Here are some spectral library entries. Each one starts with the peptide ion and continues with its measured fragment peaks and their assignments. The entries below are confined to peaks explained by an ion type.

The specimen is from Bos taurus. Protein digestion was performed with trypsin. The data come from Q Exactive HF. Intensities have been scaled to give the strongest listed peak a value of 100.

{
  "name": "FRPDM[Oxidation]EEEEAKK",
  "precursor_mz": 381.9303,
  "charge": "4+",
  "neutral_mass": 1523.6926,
  "productMz": [112.087, 120.081, 129.102, 130.086, 147.113, 173.626, 201.122, 229.141, 258.632, 275.207, 287.150, 293.664, 304.177, 346.244, 358.185, 365.930, 366.180, 369.186, 422.706, 457.277, 475.288, 516.258, 604.328],
  "ab": [16, 90, 100, 39, 59, 52, 10, 14, 11, 14, 80, 13, 36, 19, 23, 36, 36, 11, 19, 10, 15, 39, 18],
  "assignment": ["immonium R-NH3", "immonium F", "y1-H2O", "y1-NH3", "y1", "y3++", "b3++", "y4-H2O++", "b4++", "y2", "b2-NH3", "y5-H2O++", "b2", "y3", "y6-H2O++", "prec-CH4SO++++", "prec-CH4SO++++ isotope", "int RPD", "y7-H2O++", "y4-H2O", "y4", "b4", "y5"]
}
Reliability: 0.99

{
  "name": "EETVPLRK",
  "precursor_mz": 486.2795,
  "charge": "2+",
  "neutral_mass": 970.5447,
  "productMz": [70.065, 72.081, 74.060, 84.045, 84.081, 86.097, 129.102, 147.114, 173.128, 201.125, 231.097, 241.081, 257.178, 259.093, 342.129, 477.271, 513.351, 612.417, 713.463],
  "ab": [10, 33, 13, 5, 6, 21, 23, 9, 11, 7, 18, 15, 5, 14, 23, 11, 100, 7, 22],
  "assignment": ["immonium P", "immonium V", "immonium T", "immonium E-H2O", "immonium K-NH3", "immonium L/I", "y1-H2O", "y1", "int TV-CO", "int TV", "a2", "b2-H2O", "y4++", "b2", "b3-H2O", "prec-H2O++", "y4", "y5", "y6"]
}
Reliability: 0.98

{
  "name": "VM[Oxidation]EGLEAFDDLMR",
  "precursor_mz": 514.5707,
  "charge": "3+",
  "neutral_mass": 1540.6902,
  "productMz": [120.081, 175.118, 247.114, 306.159, 419.242, 534.265, 546.257, 649.295, 796.358],
  "ab": [100, 19, 7, 9, 23, 26, 12, 44, 9],
  "assignment": ["immonium F", "y1", "b2", "y2", "y3", "y4", "b5", "y5", "y6"]
}
Reliability: 0.99